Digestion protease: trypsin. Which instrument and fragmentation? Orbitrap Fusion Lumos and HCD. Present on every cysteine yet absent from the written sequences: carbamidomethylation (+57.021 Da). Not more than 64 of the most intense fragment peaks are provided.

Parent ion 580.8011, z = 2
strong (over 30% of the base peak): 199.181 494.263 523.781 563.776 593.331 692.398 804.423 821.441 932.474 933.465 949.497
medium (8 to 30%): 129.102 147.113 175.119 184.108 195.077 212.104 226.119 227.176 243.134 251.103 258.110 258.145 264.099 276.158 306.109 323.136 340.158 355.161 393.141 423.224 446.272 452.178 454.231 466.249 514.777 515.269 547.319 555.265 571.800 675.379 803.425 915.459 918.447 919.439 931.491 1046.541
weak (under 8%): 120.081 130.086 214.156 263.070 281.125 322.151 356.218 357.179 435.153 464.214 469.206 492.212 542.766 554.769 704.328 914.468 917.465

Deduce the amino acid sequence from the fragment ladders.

The precursor is at m/z 580.8011, its charge is 2+, and its neutral mass is 1159.588 Da.

y series (read from the C-terminus; start 19.018, water plus a proton):
y1 147.113: +128.095 = K
y2 276.158: +129.045 = E
y3 423.224: +147.066 = F
y4 494.263: +71.039 = A
y5 593.331: +99.068 = V
y6 692.398: +99.067 = V
y7 821.441: +129.043 = E
y8 949.497: +128.056 = Q
From the last y ion up to MH+: 211.10 = possibly N + P

We read the b series from the N-terminus, starting from a proton (1.007):
b2 212.104: +211.097 = possibly N + P
b3 340.158: +128.054 = Q
b4 469.206: +129.048 = E

From these steps alone: [211.097]QEVVAFEK.

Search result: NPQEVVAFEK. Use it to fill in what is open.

NP weighs 211.096, for the gap of 211.097.
Calculated mass 1159.587 Da; observed 1159.588 Da.

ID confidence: secure
Marked peaks: F immonium = 120.081; y1-H2O = 129.102; y1-NH3 = 130.086; y1 = 147.113; a2 = 184.108; b2-NH3 = 195.077; b2 = 212.104; PQ internal = 226.119; QE internal = 258.110; y2-H2O = 258.145; y2 = 276.158; b3-H2O = 322.151; b3-NH3 = 323.136; b3 = 340.158; PQE internal = 355.161; QEV internal = 357.179; y3 = 423.224; b4-NH3 = 452.178; PQEV internal = 454.231; y8-H2O++ = 466.249; b4 = 469.206; y4 = 494.263; y9-H2O++ = 514.777; y9-NH3++ = 515.269; y9++ = 523.781; prec-H2O++ = 571.800; y5 = 593.331; y6-NH3 = 675.379; y6 = 692.398; y7-H2O = 803.425; y7-NH3 = 804.423; y7 = 821.441; y8-H2O = 931.491; y8-NH3 = 932.474; y8 = 949.497